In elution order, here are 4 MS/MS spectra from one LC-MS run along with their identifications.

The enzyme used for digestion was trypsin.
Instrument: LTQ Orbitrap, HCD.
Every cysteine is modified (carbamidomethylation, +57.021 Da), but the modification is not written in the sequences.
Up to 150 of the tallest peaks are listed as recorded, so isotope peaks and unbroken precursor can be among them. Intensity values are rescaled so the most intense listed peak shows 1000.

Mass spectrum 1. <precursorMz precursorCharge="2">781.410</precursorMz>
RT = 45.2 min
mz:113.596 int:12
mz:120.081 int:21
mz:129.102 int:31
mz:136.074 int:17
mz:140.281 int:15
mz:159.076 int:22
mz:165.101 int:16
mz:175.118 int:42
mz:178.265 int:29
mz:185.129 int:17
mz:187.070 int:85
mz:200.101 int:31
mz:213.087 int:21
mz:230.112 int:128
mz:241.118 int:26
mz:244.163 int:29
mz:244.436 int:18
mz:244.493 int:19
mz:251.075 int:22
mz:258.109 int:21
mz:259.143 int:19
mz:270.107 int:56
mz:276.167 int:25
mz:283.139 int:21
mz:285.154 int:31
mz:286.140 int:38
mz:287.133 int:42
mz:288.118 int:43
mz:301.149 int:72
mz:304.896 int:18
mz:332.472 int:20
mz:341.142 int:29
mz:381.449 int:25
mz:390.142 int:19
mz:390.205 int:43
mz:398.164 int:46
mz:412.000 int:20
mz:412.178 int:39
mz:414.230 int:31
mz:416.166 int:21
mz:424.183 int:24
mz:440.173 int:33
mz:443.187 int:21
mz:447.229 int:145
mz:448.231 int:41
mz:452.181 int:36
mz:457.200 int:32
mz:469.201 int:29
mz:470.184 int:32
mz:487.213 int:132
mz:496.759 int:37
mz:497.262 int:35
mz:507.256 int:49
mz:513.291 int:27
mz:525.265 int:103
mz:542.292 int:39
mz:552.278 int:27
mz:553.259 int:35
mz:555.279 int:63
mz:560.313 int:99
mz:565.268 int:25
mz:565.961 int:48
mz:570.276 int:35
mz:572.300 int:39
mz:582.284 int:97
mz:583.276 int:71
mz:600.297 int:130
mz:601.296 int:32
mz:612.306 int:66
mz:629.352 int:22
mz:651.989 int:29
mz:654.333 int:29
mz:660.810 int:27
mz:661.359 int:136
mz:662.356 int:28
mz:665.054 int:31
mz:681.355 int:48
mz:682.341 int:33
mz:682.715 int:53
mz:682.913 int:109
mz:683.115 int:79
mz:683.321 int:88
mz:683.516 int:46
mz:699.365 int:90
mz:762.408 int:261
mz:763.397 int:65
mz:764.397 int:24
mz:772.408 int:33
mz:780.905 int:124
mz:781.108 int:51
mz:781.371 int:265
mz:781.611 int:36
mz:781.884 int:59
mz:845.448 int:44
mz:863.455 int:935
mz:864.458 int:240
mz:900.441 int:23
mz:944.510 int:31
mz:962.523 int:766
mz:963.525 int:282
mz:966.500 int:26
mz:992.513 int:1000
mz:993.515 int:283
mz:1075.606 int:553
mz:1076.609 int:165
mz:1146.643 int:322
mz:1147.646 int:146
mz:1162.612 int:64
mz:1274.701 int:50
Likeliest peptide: GETQALVTTTLGNTR (very high)
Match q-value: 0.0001
Order not fixed by the main ion series: G1-E2
Matched peaks: y8 at 863.455 | y9 at 962.523 | y10 at 1075.606 | y11 at 1146.643 | y9 isotope at 963.525 | y7 at 762.408 | y8 isotope at 864.458 | y10 isotope at 1076.609 | y11 isotope at 1147.646 | y4 at 447.229 | y6 at 661.359 | b5 at 487.213 | b6 at 600.297 | internal-TQ at 230.112 | y5 at 560.313 | b6-H2O at 582.284 | b7 at 699.365 | b2 at 187.070 | internal-TQA at 301.149 | b6-NH3 at 583.276 | b3-H2O at 270.107 | y12 at 1274.701 | b7-H2O at 681.355 | b4-H2O at 398.164 | y8-H2O at 845.448 | y3 at 390.205 | b3 at 288.118 | y1 at 175.118 | y4 isotope at 448.231 | a6 at 572.300 | b7-NH3 at 682.341 | precursor-H2O 2+ at 772.408 | b6 isotope at 601.296 | b5-NH3 at 470.184 | y9-H2O at 944.510 | internal-LGN at 285.154 | internal-TQAL at 414.230 | internal-QA at 200.101 | b5-H2O at 469.201 | y2 at 276.167 | a2 at 159.076 | internal-TQA-H2O at 283.139 | internal-AL at 185.129

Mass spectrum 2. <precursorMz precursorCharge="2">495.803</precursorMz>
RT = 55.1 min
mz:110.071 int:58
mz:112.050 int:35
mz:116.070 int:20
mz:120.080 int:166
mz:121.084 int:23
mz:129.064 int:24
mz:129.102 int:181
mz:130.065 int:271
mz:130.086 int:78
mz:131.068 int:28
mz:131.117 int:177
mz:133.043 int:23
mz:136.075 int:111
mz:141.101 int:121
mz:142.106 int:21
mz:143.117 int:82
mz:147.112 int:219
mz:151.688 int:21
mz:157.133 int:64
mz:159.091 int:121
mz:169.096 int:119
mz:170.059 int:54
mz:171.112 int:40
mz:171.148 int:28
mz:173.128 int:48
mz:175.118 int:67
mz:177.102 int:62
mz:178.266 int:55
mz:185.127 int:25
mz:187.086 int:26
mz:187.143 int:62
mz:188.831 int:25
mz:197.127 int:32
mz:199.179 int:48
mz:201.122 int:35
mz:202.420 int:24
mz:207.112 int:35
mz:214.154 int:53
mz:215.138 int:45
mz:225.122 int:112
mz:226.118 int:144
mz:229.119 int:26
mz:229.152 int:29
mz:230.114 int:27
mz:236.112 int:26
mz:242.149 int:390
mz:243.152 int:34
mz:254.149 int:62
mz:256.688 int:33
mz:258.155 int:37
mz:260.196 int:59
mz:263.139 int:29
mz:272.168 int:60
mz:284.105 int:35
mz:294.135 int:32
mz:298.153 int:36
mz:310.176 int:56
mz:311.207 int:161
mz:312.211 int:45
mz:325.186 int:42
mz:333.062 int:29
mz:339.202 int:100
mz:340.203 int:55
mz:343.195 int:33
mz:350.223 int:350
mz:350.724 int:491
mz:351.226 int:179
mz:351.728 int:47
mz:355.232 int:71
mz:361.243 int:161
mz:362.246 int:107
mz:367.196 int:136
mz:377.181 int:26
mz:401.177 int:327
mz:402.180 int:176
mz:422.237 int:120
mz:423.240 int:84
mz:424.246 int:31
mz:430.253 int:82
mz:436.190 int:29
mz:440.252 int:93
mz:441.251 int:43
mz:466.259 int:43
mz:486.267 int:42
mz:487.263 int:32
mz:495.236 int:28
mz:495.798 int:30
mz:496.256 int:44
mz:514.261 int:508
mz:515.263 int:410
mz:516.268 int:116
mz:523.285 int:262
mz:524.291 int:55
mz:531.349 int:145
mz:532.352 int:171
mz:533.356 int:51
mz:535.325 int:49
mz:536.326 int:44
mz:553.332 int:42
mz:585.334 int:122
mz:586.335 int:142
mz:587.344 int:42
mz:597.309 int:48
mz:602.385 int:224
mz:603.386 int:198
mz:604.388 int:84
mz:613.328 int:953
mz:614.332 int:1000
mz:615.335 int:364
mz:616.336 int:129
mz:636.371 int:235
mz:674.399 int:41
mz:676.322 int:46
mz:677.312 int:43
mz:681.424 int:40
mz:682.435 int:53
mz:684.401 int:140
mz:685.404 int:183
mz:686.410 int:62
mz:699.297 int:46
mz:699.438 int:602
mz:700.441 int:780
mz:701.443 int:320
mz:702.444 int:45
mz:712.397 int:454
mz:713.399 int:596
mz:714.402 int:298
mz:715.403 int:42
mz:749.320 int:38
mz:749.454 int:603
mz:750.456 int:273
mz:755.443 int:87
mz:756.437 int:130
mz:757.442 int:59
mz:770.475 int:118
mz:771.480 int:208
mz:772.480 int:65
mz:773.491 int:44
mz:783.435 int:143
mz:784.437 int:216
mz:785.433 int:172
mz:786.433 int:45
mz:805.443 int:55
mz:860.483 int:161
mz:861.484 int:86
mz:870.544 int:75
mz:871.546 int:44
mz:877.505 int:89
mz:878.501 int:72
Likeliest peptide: LQLIGVGYK (very high)
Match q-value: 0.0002
Order not fixed by the main ion series: none
Matched peaks: y7 at 749.454 | b2 at 242.149 | y7 isotope at 750.456 | y5 at 523.285 | y6 at 636.371 | y1 at 147.112 | y1-H2O at 129.102 | y8-NH3 at 860.483 | y3 at 367.196 | b2-NH3 at 225.122 | Y immonium at 136.075 | y8 at 877.505 | y8-NH3 isotope at 861.484 | y1-NH3 at 130.086 | y8 isotope at 878.501 | b3 at 355.232 | y2 at 310.176 | y5 isotope at 524.291 | a2 at 214.154 | y4 at 466.259 | b7 at 681.424 | b2 isotope at 243.152 | precursor 2+ at 495.798
Probable co-eluting peptide: REDLVVAPAGITLK, charge 3, m/z 494.63; its peaks: y2 at 260.196 | y3 at 361.243 | b3 at 401.177 | b4 at 514.261 | y5 at 531.349 | y6 at 602.385 | b5 at 613.328 | y7 at 699.438 | b6 at 712.397 | y8 at 770.475 | b7 at 783.435

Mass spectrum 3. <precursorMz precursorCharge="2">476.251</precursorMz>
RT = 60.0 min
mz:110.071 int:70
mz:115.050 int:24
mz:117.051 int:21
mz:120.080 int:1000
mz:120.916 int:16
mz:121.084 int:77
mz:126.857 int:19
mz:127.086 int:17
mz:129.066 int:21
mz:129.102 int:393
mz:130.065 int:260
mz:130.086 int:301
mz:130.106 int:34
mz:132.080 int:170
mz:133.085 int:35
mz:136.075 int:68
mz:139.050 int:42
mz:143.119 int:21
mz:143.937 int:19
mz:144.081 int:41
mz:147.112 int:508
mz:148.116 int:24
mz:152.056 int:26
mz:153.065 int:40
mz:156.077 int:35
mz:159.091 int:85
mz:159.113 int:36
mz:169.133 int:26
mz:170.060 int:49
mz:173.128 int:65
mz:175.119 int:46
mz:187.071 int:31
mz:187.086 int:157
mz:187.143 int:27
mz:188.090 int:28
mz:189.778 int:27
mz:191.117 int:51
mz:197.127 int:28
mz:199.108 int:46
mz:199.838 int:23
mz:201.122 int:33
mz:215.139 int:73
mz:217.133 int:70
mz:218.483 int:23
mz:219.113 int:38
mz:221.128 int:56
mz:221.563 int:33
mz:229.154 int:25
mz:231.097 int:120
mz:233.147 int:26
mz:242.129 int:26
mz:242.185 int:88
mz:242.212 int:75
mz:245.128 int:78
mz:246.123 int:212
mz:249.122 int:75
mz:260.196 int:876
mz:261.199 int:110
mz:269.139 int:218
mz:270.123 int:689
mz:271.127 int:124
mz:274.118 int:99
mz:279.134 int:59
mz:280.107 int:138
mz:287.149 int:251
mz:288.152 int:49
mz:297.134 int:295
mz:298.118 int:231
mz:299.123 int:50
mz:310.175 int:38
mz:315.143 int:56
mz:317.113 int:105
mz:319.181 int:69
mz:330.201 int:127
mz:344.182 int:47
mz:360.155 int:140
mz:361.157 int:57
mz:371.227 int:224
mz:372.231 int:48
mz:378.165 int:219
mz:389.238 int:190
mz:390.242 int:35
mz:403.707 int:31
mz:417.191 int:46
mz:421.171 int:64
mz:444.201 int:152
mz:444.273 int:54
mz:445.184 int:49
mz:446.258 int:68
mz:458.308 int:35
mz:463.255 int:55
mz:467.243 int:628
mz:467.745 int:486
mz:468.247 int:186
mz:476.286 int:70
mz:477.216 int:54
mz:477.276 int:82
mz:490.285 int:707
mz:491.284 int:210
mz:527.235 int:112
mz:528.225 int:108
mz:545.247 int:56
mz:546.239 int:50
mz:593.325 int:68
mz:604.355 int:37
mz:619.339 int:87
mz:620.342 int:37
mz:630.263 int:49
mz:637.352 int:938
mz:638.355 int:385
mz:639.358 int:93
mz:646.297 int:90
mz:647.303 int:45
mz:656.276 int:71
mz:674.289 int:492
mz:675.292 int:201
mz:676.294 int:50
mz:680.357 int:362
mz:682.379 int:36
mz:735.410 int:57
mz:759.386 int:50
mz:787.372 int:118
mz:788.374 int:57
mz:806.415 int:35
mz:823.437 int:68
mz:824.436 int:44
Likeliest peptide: QWFTELK (very high)
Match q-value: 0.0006
Order not fixed by the main ion series: none
Matched peaks: F immonium at 120.080 | y5 at 637.352 | y2 at 260.196 | y4 at 490.285 | precursor-H2O 2+ at 467.243 | y1 at 147.112 | b5-H2O at 674.289 | precursor-H2O 2+ isotope at 467.745 | y1-H2O at 129.102 | y5 isotope at 638.355 | y1-NH3 at 130.086 | b2-H2O at 297.134 | a2 at 287.149 | b2-NH3 at 298.118 | y3-H2O at 371.227 | internal-FTE at 378.165 | y4 isotope at 491.284 | b5-H2O isotope at 675.292 | y3 at 389.238 | precursor-H2O 2+ 2nd isotope at 468.247 | b3-H2O at 444.201 | internal-FTE-H2O at 360.155 | internal-TE at 231.097 | b6-H2O at 787.372 | y2 isotope at 261.199 | y5 2nd isotope at 639.358 | y2-H2O at 242.185 | y5-H2O at 619.339 | W immonium at 159.091 | F immonium isotope at 121.084 | internal-FT at 249.122 | y5 2+ at 319.181 | y6 at 823.437 | internal-FTE-H2O isotope at 361.157 | b6-H2O isotope at 788.374 | internal-FT-CO at 221.128 | b2 at 315.143 | b4-H2O at 545.247 | b2-NH3 isotope at 299.123 | b5-H2O 2nd isotope at 676.294 | a2 isotope at 288.152 | b3-NH3 at 445.184 | y3-H2O isotope at 372.231 | internal-TEL at 344.182 | y6 isotope at 824.436 | y5-H2O 2+ at 310.175 | y5-H2O isotope at 620.342 | y3 isotope at 390.242 | y1-H2O isotope at 130.106 | y6-NH3 2+ at 403.707 | y1 isotope at 148.116

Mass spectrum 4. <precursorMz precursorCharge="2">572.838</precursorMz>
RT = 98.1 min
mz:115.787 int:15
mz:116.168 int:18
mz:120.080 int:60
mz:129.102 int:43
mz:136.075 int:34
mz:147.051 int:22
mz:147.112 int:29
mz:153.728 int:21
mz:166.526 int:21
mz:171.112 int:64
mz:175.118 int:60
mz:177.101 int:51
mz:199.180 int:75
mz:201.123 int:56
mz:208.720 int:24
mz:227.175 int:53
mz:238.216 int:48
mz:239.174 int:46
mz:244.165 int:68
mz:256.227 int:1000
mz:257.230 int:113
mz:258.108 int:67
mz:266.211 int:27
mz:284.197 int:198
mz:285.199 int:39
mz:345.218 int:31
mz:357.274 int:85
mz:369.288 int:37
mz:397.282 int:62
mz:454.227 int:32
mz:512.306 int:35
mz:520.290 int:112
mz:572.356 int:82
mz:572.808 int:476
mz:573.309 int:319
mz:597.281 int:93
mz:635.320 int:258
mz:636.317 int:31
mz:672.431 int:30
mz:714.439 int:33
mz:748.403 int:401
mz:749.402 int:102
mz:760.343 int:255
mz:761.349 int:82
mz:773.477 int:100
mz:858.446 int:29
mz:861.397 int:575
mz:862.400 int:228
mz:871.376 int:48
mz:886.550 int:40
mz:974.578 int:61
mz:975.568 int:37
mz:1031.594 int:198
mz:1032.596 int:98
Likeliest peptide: IGLLLDMTLR (high)
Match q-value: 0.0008
Order not fixed by the main ion series: M7-L9
Matched peaks: y6 at 748.403 | y5 at 635.320 | b3 at 284.197 | y9 at 1031.594 | y4 at 520.290 | y6 isotope at 749.402 | y9 isotope at 1032.596 | b2 at 171.112 | b4 at 397.282 | y8 at 974.578 | y1 at 175.118 | b3 isotope at 285.199 | a4 at 369.288